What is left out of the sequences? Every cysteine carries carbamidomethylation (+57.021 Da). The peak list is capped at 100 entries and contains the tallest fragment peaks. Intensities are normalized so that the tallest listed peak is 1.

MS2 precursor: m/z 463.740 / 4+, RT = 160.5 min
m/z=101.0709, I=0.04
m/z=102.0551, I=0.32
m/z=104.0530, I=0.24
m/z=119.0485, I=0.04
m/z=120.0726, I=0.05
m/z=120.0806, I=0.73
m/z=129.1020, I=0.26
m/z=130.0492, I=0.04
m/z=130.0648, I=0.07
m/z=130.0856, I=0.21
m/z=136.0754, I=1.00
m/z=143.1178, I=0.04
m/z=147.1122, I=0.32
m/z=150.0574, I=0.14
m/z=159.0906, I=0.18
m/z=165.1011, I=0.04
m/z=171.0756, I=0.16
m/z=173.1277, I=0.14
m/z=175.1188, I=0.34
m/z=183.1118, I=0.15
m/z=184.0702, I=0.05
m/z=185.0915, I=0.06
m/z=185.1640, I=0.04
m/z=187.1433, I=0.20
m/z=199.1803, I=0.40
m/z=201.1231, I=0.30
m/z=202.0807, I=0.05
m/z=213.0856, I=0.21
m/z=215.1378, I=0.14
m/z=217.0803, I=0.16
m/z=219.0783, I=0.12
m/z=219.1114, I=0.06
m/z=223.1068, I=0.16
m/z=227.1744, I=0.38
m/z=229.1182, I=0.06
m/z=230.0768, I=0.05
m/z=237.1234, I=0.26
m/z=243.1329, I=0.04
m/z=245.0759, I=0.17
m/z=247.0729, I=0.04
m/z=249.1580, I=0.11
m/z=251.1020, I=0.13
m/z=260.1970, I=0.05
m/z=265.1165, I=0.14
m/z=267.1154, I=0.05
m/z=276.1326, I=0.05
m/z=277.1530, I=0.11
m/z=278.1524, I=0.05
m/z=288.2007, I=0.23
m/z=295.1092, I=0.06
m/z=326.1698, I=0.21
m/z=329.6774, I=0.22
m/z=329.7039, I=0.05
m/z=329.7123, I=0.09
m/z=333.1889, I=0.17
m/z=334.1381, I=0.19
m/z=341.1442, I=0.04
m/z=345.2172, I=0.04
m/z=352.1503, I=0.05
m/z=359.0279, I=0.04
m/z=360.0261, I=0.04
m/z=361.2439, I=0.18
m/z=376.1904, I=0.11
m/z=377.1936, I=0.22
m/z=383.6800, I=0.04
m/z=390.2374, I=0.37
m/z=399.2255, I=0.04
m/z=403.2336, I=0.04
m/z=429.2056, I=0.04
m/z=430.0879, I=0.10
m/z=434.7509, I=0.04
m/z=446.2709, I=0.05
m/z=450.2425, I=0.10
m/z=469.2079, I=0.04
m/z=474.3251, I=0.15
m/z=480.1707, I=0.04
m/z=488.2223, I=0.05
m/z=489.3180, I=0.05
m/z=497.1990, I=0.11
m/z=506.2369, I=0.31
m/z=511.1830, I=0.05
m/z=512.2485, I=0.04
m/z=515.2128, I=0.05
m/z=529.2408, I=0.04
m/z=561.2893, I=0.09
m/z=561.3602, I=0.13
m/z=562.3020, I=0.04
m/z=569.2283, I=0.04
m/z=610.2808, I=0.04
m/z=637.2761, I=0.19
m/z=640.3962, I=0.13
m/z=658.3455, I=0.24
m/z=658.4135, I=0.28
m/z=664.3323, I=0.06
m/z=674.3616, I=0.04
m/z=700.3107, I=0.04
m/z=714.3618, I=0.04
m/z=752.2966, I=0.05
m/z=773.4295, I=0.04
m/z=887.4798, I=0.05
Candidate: ILYMTDEVNDPSLTIK, almost certain
Theoretical neutral mass: 1850.9336 Da
Explained intensity: 35%
Protein match: Cytochrome c oxidase subunit 2 (MT-CO2, P00403)
Observed mass: 1850.931 Da
Order not fixed by the main ion series: M4-V8
Peak annotations: 102.0551 (imm. E); 104.0530 (imm. M); 129.1020 (y1-H2O); 130.0856 (y1-NH3); 136.0754 (imm. Y); 147.1122 (y1); 199.1803 (a2); 227.1744 (b2); 260.1970 (y2); 329.7123 (y6²⁺); 361.2439 (y3); 390.2374 (b3); 399.2255 (internal PSLT); 474.3251 (y4); 511.1830 (internal YMTD); 561.3602 (y5); 640.3962 (y6-H2O); 658.4135 (y6); 773.4295 (y7); 887.4798 (y8)

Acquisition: The sample is from Homo sapiens. Experimental condition: material: colorectal tissue, microdissected cells (FFPE); clinical group: cancer. The enzyme used for digestion was trypsin. Ions fragmented via HCD.